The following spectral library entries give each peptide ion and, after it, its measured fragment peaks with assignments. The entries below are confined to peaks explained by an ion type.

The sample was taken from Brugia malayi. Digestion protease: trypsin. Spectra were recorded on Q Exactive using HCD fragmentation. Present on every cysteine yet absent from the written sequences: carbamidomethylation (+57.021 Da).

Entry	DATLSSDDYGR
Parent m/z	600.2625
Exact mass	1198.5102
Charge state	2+
ProductMz	Abundance (%)	label
136.075	15	imm(Y)
147.076	5	internal SS-CO
155.081	5	internal AT-H2O
158.092	12	y_1-NH3
159.076	49	a_2
173.091	5	internal AT
175.070	5	internal SS
175.118	20	y_1
187.070	35	b_2
187.143	34	internal TL-CO
197.127	5	internal TL-H2O
203.065	7	internal SD
215.113	9	y_2-NH3
215.138	8	internal TL
232.139	6	y_2
270.107	46	b_3-H2O
288.117	32	b_3
318.091	6	internal SDD
378.176	5	y_3-NH3
383.190	8	b_4-H2O
395.201	47	y_3
405.122	6	internal SSDD
498.223	10	y_9-H2O++
510.227	20	y_4
591.254	5	precursor-H2O++
625.253	7	y_5
712.286	27	y_6
781.305	4	y_7-H2O
799.317	100	y_7
912.402	28	y_8
1013.444	5	y_9
END
Reliability: secure, 99%

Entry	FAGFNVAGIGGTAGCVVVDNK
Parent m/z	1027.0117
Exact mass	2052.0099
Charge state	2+
ProductMz	Abundance (%)	label
120.080	100	imm(F)
129.102	34	y_1-H2O
147.112	10	y_1
177.101	28	internal GF-CO
191.117	29	a_2
205.096	11	internal GF
214.118	9	internal NV
218.058	10	internal GC
219.112	31	b_2
261.154	40	y_2
262.116	15	internal FN
276.133	37	b_3
319.138	9	internal GFN
376.180	31	y_3
475.249	49	y_4
574.316	14	y_5
619.282	9	b_6-NH3
707.346	9	b_7
877.450	14	b_9
890.438	11	y_8
1018.000	12	precursor-H2O++
1176.564	71	y_12
1346.658	16	y_14
1347.667	22	y_14 isotope
1417.694	14	y_15
END
Reliability: secure, 99%

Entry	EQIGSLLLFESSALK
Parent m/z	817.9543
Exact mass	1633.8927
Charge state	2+
ProductMz	Abundance (%)	label
101.071	28	imm(Q)
102.055	39	a_1
120.081	100	imm(F)
129.102	41	y_1-H2O
130.086	24	y_1-NH3
147.113	34	y_1
171.112	22	internal IG
173.128	21	internal SL-CO
201.123	27	internal SL
227.175	23	internal LL
240.097	91	b_2-H2O
240.134	37	internal IGS-H2O
258.108	63	b_2
258.144	23	internal IGS
260.196	19	y_2
353.181	27	b_3-H2O
505.298	19	y_5
781.405	48	y_7
894.491	44	y_8
1007.576	39	y_9
1264.714	45	y_12
1377.791	22	y_13
END
Reliability: secure, 99%